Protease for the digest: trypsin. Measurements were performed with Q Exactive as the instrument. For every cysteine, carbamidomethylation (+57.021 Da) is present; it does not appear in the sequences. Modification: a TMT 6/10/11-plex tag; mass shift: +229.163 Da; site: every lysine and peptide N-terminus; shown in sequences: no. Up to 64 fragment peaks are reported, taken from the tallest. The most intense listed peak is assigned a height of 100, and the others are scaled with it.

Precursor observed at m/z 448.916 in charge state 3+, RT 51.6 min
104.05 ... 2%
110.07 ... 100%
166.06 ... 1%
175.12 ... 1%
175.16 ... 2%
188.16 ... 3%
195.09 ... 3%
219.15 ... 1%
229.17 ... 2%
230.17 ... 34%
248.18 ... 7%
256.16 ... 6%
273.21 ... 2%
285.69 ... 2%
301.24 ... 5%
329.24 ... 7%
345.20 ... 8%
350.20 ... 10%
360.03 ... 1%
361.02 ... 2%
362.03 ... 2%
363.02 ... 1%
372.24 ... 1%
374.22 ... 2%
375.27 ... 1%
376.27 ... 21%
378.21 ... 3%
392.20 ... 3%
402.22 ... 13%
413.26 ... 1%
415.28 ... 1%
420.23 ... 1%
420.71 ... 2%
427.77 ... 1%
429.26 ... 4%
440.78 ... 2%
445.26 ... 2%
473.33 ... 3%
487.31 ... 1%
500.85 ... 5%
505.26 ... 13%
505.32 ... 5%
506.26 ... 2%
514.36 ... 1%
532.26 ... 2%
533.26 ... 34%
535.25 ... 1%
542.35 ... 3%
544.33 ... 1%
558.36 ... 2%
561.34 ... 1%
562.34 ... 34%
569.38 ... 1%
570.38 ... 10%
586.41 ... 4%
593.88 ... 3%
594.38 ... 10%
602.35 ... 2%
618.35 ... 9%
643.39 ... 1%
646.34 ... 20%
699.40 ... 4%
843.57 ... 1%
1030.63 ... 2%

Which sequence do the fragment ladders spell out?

Precursor (3+) at m/z 448.916: neutral mass 1343.726 Da.

y ladder from the C-terminus, baseline water + proton = 19.018:
y1 376.27: +357.25 = K(+229.16)
y2 505.32: +129.05 = E
y3 562.34: +57.02 = G
y4 699.40: +137.06 = H
Subtracting the last y ion from MH+: 645.33 = an unassigned stretch

b ladder as read from the N-terminus, with a proton (1.007) as the base:
b1 345.20: +344.19 = D with the terminal +229.16
b2 402.22: +57.02 = G
b3 533.26: +131.04 = M
b4 646.34: +113.08 = L/I

Assigned peptide DGMLHGEK, theoretical mass 1343.727 Da. Note that the steps do not separate L from I.

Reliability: 99%
Labelled peaks:
376.27 → y1+
505.32 → y2+
562.34 → y3+
699.40 → y4+
350.20 → y4++
345.20 → b1+
402.22 → b2+
533.26 → b3+
646.34 → b4+
392.20 → b5++
420.71 → b6++
487.31 → y2-H2O+
544.33 → y3-H2O+
374.22 → a2+
505.26 → a3+
618.35 → a4+
195.09 → internal-HG
104.05 → Imm-M
110.07 → Imm-H
230.17 → intact tag